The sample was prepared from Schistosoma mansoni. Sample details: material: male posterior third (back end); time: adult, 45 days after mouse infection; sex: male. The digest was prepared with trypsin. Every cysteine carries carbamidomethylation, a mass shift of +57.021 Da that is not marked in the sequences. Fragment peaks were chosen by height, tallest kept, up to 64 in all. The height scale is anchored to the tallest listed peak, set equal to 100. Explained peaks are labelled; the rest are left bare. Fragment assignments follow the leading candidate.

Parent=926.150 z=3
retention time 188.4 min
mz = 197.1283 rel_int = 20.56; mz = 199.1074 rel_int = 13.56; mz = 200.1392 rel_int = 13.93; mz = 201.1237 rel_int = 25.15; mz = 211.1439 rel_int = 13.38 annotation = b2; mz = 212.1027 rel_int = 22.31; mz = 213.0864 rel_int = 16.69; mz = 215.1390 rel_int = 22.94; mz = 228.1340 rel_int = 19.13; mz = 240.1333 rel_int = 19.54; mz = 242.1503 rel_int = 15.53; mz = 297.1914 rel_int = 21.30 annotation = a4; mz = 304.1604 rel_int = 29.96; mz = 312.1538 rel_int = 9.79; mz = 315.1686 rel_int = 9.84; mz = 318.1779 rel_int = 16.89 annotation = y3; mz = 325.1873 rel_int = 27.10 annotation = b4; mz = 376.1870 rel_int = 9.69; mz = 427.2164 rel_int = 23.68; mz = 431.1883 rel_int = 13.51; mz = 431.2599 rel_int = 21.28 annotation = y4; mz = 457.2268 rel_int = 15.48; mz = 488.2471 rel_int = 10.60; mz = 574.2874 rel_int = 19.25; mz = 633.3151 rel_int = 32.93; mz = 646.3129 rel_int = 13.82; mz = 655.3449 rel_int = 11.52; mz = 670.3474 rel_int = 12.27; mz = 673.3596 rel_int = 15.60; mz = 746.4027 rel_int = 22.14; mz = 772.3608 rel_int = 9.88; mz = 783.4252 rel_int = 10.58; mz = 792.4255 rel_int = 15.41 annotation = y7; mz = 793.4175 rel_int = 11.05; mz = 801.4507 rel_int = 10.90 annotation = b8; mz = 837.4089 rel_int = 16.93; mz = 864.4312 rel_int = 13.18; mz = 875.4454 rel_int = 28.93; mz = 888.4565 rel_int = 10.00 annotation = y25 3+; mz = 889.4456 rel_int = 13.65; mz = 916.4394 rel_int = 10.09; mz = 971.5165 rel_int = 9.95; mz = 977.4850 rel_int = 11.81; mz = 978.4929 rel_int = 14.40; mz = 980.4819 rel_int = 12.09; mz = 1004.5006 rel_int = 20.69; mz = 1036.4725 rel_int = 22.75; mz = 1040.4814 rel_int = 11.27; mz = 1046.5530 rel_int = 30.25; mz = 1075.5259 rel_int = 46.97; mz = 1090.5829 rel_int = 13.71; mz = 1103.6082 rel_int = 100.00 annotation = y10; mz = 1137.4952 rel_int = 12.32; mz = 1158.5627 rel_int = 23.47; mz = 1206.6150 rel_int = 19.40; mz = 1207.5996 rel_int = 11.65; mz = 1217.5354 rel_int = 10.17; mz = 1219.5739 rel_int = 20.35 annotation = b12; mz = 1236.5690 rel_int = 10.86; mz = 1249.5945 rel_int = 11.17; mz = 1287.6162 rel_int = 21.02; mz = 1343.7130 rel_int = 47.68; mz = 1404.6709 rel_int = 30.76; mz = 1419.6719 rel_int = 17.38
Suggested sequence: LPGGIYTVSCGNINNLPTIDFVINGK - 0.90
PTMs: only the fixed ones | Calculated monoisotopic mass: 2775.4266 Da | Explained intensity: 21% | Precursor neutral mass: 2775.428 Da